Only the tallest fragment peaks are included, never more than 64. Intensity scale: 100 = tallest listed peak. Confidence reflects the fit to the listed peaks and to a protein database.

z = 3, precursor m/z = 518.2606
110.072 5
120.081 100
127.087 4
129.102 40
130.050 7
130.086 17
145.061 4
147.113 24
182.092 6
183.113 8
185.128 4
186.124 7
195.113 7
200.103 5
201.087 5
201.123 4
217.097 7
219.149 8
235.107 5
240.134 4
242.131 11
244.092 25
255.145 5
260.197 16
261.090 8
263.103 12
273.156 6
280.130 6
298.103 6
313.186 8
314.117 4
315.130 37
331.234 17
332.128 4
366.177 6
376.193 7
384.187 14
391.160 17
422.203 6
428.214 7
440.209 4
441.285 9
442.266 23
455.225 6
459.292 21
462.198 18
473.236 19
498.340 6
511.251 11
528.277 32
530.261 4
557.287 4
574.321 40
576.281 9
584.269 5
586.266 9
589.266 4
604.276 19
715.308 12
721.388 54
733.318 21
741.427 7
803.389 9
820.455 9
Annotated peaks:
- imm. F, 120.081
- y6, 721.388
- y5, 574.321
- y1-H2O, 129.102
- int(DQA), 315.130
- int(DQ), 244.092
- y1, 147.113
- y4-NH3, 442.266
- b7, 733.318
- y4, 459.292
- b6, 604.276
- b5, 473.236
- int(FDQA), 462.198
- y3, 331.234
- y1-NH3, 130.086
- int(FDQ), 391.160
- y2, 260.197
- b4-H2O, 384.187
- b7-H2O, 715.308
- int(FD), 263.103
- y7, 820.455
- b6-H2O, 586.266
- y4-H2O, 441.285
- a6, 576.281
- int(QAL), 313.186
- int(ME), 261.090
- int(DQAL), 428.214
- int(GK), 186.124
- b3, 273.156
- b5-H2O, 455.225
- int(EA), 201.087
- int(FD-CO), 235.107
- int(QA), 200.103
- b3-H2O, 255.145
- int(EAM), 332.128
- int(EAM-H2O), 314.117
- y5-NH3, 557.287
- b2, 145.061
- int(AL), 185.128
Peptide call: SGKEAMEVFDQALK
Conf.: 99%
Other contenders: none
Mods: none | Calculated monoisotopic mass: 1551.7603 Da | Matched intensity: 78% | Backbone bonds with an ion: 11 of 13 | From protein: Small ribosomal subunit protein uS7 (rpsG, A0A0B6A5Y4) | Measured neutral mass: 1551.760 Da

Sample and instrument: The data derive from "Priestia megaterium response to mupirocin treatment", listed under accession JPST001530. The sample was taken from Priestia megaterium NBRC 15308 = ATCC 14581. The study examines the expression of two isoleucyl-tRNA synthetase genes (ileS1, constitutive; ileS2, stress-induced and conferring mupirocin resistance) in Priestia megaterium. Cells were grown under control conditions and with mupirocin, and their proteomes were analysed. Sample details: strain: NBRC 15308 (ATCC 14581). The sample was digested using trypsin. Instrument = Q Exactive.